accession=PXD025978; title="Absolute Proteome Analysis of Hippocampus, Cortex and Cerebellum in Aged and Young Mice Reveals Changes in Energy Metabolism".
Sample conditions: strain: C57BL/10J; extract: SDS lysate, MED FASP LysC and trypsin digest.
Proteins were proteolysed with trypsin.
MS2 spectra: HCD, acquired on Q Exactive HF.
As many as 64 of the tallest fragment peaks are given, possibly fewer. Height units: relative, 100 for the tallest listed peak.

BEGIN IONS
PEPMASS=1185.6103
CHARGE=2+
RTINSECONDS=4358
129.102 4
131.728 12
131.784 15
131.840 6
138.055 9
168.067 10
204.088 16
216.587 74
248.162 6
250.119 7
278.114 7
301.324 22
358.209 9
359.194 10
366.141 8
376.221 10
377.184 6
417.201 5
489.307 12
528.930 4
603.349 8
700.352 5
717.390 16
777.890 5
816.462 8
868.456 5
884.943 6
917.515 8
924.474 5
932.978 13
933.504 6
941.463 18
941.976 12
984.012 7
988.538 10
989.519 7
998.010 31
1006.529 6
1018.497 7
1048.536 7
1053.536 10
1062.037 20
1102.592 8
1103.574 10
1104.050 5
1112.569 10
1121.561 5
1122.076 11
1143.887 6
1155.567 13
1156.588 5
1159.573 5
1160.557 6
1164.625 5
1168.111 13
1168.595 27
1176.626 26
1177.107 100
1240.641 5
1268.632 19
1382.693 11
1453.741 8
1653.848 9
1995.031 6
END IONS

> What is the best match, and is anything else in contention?
* NYVEELNRHLNATVNNLQTK [confident, 99%]

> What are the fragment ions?
129.102 y1-H2O; 248.162 y2; 250.119 a2; 278.114 b2; 358.209 y3-H2O; 359.194 y3-NH3; 376.221 y3; 377.184 b3; 489.307 y4; 603.349 y5; 700.352 y6-NH3; 717.390 y6; 777.890 b13++; 816.462 y7; 917.515 y8; 941.463 b16++; 988.538 y9; 998.010 b17++; 1018.497 b8; 1053.536 b18-NH3++; 1062.037 b18++; 1102.592 y10; 1103.574 b19-H2O++; 1104.050 b19-NH3++; 1112.569 b19++; 1155.567 b9; 1176.626 prec-H2O++; 1177.107 prec-NH3++; 1240.641 a10; 1268.632 b10; 1382.693 b11; 1453.741 b12; 1653.848 b14; 1995.031 b17

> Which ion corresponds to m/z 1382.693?
The signal at m/z 1382.693 is annotated b11: the first 11 residues (NYVEELNRHLN), charge 1+.

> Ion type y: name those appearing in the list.
y2, y3, y4, y5, y6, y7, y8, y9 and y10.

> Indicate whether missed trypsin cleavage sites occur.
Missed sites: 1, after R8.